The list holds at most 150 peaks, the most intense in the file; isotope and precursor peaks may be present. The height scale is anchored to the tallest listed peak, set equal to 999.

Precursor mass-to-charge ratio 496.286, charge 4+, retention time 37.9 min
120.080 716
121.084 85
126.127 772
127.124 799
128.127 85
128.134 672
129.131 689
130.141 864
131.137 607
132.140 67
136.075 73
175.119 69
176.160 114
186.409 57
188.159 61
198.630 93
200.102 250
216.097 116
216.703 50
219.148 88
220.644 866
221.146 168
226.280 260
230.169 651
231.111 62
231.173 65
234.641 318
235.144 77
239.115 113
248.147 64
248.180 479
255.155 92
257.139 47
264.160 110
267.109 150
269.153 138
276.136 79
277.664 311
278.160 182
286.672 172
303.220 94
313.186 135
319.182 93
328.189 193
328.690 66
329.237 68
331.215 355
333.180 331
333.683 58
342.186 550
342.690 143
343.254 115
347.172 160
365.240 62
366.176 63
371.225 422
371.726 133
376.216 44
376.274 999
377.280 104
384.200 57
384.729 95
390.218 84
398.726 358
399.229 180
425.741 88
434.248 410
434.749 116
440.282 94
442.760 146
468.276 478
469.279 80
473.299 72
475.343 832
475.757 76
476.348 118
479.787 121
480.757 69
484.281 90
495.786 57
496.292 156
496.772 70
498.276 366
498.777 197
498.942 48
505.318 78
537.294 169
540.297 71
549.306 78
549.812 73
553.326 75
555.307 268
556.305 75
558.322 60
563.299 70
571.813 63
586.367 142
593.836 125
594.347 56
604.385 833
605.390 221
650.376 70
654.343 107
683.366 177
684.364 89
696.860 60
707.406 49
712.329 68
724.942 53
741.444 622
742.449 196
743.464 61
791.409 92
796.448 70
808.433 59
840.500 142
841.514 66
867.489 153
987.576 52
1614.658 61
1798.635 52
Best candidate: (tmt)-THSQLAQFVHEVK(tmt) (99%)
Modified residues: a TMT 6/10/11-plex tag on the N-terminus and a TMT 6/10/11-plex tag on K13
Calculated monoisotopic mass: 1981.1151 Da
Cleavages seen: 12 of 12
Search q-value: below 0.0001
Measured neutral mass: 1981.115 Da
Matched peaks: 120.080 -> imm F, 121.084 -> imm F+i, 126.127 -> reporter, 127.124 -> reporter, 128.127 -> reporter, 128.134 -> reporter, 129.131 -> reporter, 130.141 -> reporter, 131.137 -> reporter, 132.140 -> reporter+i, 200.102 -> int(AQ), 216.097 -> int(SQ), 230.169 -> tag ion, 231.173 -> tag ion+i, 234.641 -> b2^2, 235.144 -> b2^2+i, 239.115 -> int(HE-CO), 267.109 -> int(HE), 269.153 -> b3-H2O^2, 276.136 -> int(QF), 278.160 -> b3^2, 303.220 -> a1, 313.186 -> int(QLA), 331.215 -> b1, 333.180 -> b4-H2O^2, 333.683 -> b4-H2O^2+i, 342.186 -> b4^2, 342.690 -> b4^2+i, 347.172 -> int(AQF), 366.176 -> int(VHE), 371.225 -> y4^2, 371.726 -> y4^2+i, 376.274 -> y1, 377.280 -> y1+i, 384.200 -> int(FVH), 390.218 -> b5-NH3^2, 398.726 -> b5^2, 399.229 -> b5^2+i, 434.248 -> b6^2, 434.749 -> b6^2+i, 440.282 -> a2, 468.276 -> b2, 469.279 -> b2+i, 475.343 -> y2, 476.348 -> y2+i, 498.276 -> b7^2, 498.777 -> b7^2+i, 537.294 -> b3-H2O, 555.307 -> b3, 556.305 -> b3+i, 558.322 -> y7^2, 563.299 -> b8-NH3^2, 571.813 -> b8^2, 586.367 -> y3-H2O, 593.836 -> y8^2, 604.385 -> y3, 605.390 -> y3+i, 650.376 -> y9^2, 683.366 -> b4, 684.364 -> b4+i, 741.444 -> y4, 742.449 -> y4+i, 796.448 -> b5, 840.500 -> y5, 867.489 -> b6, 987.576 -> y6

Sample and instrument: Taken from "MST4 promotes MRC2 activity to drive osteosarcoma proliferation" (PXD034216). The origin of the sample is Homo sapiens. Sample details: strain: SaOS-2; material: osteosarcoma cells; tmt mix: MST4 overexpression and empty vector control, three replicates each. Peptides were generated by digestion with trypsin. MS instrument: Orbitrap Fusion | fragmentation: HCD.